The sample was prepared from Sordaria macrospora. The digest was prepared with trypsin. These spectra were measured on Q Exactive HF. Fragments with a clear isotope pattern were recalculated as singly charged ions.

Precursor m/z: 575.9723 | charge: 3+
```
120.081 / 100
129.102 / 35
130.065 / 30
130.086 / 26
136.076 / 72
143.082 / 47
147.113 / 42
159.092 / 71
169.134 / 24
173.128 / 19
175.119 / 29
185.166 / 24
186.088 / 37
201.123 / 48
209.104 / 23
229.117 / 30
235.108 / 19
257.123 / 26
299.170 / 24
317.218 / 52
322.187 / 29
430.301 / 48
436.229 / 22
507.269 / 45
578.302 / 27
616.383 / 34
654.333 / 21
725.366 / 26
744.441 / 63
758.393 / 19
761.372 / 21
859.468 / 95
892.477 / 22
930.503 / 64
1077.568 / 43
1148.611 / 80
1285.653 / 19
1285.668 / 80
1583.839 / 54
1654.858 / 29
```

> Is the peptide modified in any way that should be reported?
Yes. On the peptide: deamidation on N10.

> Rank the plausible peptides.
- AANALHAFAN[Deamidated]GAWLGIK [99%]

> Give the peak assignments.
immonium F 120.081 | y1-18 129.102 | y1-17 130.086 | b2 143.082 | y1 147.113 | immonium W 159.092 | int. AN 186.088 | int. HA 209.104 | b3 257.123 | int. NAL 299.170 | y3 317.218 | int. ALH 322.187 | y4 430.301 | int. NALH 436.229 | b6 578.302 | y5 616.383 | y7 744.441 | y8 859.468 | y9 930.503 | y10 1077.568 | y11 1148.611 | y12 1285.668 | y15 1583.839 | y16 1654.858

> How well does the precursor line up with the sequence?
The m/z should be 575.9739 in theory, so the error is -2.8 ppm.